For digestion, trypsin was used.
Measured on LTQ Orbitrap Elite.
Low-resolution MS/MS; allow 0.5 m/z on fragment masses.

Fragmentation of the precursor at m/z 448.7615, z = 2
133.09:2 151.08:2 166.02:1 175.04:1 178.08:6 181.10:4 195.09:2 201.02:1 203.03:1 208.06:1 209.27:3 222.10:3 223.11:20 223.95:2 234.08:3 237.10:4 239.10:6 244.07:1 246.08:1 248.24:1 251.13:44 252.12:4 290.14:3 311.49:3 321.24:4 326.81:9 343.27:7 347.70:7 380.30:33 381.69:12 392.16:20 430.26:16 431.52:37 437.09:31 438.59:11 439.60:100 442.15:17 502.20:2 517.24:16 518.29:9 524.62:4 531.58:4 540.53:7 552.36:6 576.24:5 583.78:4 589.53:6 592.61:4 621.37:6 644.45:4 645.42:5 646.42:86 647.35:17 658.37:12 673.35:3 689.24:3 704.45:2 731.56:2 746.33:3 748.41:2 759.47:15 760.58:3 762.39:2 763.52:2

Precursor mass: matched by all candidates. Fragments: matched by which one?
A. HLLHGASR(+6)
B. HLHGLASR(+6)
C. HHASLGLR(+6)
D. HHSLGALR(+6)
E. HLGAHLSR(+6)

Best fit: E
b and y ion matches: 5 for A, 6 for B, 4 for C, 4 for D and 8 for E.

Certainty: 99%
Peak identities:
- y1, 181.10
- a2, 223.11
- b2, 251.13
- b3-H2O, 290.14
- y7++, 380.30
- parent-H2O++, 439.60
- y6, 646.42
- y6 isotope, 647.35
- y7, 759.47
- y7 isotope, 760.58